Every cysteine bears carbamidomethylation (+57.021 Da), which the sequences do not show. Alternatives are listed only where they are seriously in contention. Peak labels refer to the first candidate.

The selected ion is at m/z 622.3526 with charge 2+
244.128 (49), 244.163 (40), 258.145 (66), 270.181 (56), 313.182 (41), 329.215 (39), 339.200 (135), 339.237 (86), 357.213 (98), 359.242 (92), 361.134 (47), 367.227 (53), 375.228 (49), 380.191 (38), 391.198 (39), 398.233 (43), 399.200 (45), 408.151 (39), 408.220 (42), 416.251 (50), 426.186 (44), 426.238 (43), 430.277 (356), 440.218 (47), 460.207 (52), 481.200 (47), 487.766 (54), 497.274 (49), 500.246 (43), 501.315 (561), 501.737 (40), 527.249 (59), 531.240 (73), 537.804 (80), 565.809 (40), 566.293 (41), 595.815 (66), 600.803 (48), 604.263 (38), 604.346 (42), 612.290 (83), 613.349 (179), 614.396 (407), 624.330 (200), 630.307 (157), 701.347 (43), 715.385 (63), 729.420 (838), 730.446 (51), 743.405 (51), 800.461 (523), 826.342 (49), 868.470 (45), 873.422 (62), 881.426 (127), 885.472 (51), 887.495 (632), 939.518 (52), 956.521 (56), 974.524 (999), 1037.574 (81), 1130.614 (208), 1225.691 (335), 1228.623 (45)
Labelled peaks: 244.13 is internal GVS, 270.18 is b3, 329.22 is a4, 339.20 is b4-H2O, 357.21 is b4, 359.24 is y3, 361.13 is internal SSAD, 426.24 is b5-H2O, 430.28 is y4, 487.77 is y10^2, 497.27 is b6-H2O, 501.32 is y5, 565.81 is y12^2, 612.29 is b7-H2O, 613.35 is parent-H2O^2, 614.40 is y6, 630.31 is b7, 729.42 is y7, 800.46 is y8, 885.47 is b10, 887.50 is y9, 956.52 is y10-H2O, 974.52 is y10, 1130.61 is y12
Possible sequences:
1) LGVSSADIAAIAR, 0.99
Modifications: none
Elemental formula: C53H94N16O18
Monoisotopic mass: 1242.6932 Da
Precursor error: -2.1 ppm
Matched intensity: 69%
Bonds covered: 9 of 12
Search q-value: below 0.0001
Protein's organism: Caulobacter vibrioides
Residues whose order the peaks leave open: G2-V3, I11-R13

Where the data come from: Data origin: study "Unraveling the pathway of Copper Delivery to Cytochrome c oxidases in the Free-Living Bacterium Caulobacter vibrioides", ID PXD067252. The sample was obtained from Caulobacter vibrioides NA1000. Conditions of this sample: strain: NA1000; material: whole cells. The proteins had been digested by trypsin. For these measurements the instrument was timsTOF Pro.